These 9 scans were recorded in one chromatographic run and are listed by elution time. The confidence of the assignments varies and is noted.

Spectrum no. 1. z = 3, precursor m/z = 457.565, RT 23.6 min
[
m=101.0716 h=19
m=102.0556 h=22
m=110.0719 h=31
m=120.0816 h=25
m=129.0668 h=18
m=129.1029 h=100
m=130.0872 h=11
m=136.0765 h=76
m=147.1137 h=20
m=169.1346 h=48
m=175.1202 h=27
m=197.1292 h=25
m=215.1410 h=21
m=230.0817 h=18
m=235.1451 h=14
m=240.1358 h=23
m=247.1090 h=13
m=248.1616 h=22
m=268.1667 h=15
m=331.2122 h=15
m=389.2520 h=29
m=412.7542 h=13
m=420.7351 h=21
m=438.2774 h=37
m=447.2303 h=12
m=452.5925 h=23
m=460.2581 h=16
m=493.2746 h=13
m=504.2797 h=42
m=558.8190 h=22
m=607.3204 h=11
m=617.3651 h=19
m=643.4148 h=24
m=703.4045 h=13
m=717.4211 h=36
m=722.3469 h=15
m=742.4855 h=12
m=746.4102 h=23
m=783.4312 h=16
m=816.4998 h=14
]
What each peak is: none made
Candidate peptides: unassigned
Measured neutral mass: 1369.673 Da

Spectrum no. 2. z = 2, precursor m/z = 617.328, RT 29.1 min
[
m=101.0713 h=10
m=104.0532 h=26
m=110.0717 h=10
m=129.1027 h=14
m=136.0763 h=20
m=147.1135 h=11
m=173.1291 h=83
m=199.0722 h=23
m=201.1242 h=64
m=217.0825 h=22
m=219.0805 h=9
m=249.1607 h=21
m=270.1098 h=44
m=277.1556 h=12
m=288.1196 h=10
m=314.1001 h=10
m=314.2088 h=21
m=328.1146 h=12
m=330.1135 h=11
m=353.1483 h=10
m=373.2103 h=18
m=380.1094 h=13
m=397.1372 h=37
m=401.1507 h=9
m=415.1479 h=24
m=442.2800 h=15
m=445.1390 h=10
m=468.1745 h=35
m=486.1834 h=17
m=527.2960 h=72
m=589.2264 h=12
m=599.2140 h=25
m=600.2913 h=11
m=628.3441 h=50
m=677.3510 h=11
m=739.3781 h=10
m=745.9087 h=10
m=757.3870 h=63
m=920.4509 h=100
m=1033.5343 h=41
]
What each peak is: none made
Candidate peptides: not identified
Measured neutral mass: 1232.641 Da

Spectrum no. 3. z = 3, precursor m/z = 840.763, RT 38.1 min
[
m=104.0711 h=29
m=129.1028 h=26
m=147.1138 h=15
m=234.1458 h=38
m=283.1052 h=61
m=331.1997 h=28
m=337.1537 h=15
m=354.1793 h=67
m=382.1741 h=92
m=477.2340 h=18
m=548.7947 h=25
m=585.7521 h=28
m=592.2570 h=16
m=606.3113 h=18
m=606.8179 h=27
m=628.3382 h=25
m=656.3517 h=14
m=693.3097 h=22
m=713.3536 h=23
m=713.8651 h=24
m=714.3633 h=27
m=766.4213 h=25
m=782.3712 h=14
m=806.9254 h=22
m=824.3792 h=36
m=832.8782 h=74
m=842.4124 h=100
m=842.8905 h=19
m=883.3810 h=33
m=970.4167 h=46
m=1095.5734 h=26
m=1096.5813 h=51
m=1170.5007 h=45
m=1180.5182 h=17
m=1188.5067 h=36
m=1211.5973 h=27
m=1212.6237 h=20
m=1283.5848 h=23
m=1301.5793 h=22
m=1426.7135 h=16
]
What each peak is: none made
Candidate peptides: unknown
Measured neutral mass: 2519.267 Da

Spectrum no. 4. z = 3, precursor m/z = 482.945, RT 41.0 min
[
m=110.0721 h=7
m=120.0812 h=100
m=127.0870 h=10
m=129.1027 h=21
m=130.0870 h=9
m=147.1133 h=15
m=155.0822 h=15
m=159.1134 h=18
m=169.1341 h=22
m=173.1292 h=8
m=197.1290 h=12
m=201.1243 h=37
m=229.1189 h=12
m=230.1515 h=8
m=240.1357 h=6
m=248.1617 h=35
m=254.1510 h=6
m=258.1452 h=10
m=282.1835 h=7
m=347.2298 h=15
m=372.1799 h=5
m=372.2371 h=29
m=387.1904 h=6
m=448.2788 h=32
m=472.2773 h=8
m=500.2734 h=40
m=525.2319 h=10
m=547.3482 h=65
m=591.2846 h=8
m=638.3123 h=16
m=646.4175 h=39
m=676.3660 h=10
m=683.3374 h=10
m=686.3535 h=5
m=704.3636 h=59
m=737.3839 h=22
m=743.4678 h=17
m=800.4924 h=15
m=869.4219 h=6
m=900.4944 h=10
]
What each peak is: y1 = 147.11, y2 = 248.16, y4 = 448.28, b11++ = 500.27, y1-H2O = 129.10, y1-NH3 = 130.09, y2-H2O = 230.15, y8-H2O = 800.49, b8-NH3 = 683.34, b10-NH3 = 869.42, int(ASV-H2O) = 240.14, int(ASV) = 258.15, int(SADI) = 387.19
Candidate peptides:
* KGSADIGASVISLTK | 0.60
Measured neutral mass: 1445.813 Da

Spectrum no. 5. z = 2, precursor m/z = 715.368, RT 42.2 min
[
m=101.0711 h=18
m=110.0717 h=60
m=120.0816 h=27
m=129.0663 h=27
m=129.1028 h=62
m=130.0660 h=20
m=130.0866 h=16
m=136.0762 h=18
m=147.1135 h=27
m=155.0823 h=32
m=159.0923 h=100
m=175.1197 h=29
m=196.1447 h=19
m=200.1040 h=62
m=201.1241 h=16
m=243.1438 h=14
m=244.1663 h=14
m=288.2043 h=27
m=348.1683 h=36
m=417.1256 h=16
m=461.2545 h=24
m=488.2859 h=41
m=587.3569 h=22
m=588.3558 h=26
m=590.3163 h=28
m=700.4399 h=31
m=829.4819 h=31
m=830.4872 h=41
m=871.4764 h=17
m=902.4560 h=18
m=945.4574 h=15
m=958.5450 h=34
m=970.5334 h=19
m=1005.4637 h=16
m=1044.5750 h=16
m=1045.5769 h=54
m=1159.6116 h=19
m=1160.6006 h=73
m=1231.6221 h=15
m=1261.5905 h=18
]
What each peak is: none made
Candidate peptides: none found
Measured neutral mass: 1428.721 Da

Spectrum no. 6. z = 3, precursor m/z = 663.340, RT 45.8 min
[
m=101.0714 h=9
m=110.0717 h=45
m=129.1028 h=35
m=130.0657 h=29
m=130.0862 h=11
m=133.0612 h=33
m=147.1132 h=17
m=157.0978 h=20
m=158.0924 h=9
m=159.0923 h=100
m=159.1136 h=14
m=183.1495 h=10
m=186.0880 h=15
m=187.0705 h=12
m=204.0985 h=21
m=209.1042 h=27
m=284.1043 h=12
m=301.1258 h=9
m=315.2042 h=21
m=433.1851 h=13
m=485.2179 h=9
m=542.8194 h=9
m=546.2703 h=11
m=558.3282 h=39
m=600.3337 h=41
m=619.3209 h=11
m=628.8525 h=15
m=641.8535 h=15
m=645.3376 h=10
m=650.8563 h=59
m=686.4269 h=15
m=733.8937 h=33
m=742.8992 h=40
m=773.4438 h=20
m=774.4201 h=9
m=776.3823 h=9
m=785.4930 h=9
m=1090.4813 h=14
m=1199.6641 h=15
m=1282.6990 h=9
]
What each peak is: none made
Candidate peptides: no peptide assigned
Measured neutral mass: 1986.998 Da

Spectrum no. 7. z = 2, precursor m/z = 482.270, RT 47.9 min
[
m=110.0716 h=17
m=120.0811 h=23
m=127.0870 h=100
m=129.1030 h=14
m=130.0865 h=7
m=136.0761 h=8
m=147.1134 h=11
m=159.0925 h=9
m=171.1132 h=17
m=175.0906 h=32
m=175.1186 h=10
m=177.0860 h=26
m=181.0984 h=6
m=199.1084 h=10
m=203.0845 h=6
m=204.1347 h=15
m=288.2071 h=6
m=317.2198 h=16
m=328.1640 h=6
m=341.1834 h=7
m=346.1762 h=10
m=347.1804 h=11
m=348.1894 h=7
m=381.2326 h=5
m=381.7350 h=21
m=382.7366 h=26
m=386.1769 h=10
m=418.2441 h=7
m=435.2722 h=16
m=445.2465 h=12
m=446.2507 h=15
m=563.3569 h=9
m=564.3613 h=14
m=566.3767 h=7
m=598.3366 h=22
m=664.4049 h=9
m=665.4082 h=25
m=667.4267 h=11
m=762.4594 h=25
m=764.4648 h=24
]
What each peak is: none made
Candidate peptides: unidentified
Measured neutral mass: 962.525 Da

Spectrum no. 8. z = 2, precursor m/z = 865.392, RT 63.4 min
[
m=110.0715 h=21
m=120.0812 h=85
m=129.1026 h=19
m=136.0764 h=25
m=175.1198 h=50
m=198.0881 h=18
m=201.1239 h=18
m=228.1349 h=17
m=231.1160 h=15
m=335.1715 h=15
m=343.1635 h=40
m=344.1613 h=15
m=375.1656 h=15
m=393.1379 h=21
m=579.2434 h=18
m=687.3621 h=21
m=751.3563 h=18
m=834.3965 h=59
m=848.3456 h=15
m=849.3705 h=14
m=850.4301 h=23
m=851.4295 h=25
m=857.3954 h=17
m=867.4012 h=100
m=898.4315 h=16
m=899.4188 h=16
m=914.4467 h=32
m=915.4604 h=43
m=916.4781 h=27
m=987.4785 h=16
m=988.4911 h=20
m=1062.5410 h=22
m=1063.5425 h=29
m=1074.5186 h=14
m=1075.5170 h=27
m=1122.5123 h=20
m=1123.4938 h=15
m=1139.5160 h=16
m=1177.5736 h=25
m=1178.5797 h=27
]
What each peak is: none made
Candidate peptides: not identified
Measured neutral mass: 1728.769 Da

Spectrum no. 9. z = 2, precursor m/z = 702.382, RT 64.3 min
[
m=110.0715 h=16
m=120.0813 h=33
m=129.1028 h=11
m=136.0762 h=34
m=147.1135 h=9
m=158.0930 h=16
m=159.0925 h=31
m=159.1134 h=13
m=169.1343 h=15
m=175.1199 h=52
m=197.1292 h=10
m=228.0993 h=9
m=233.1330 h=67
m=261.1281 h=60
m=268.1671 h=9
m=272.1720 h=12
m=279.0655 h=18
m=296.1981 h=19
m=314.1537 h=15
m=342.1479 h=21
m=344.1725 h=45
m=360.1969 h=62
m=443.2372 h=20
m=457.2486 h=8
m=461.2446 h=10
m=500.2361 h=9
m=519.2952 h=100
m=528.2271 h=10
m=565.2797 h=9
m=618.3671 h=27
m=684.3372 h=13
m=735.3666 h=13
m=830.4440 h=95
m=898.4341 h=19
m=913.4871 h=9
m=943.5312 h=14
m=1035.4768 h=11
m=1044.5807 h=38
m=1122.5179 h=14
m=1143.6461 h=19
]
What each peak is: none made
Candidate peptides: not identified
Measured neutral mass: 1402.749 Da

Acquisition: The sample originates from Saccharomyces cerevisiae. The study screens AMPylated (and phosphorylated) proteins in yeast mitochondria from wild-type cells and cells lacking the SelO-family AMPylase Fmp40. Percoll-purified mitochondria from both strains were analysed label-free, alongside Trx3-myc pull-downs from both backgrounds. A role for Atp16 serine 29 modification in ATP synthase coupling was then tested with point mutants. Conditions of this sample: material: mitochondria; method: Orbitrap Exploris 480, DDA positive mode. Digestion was done with trypsin.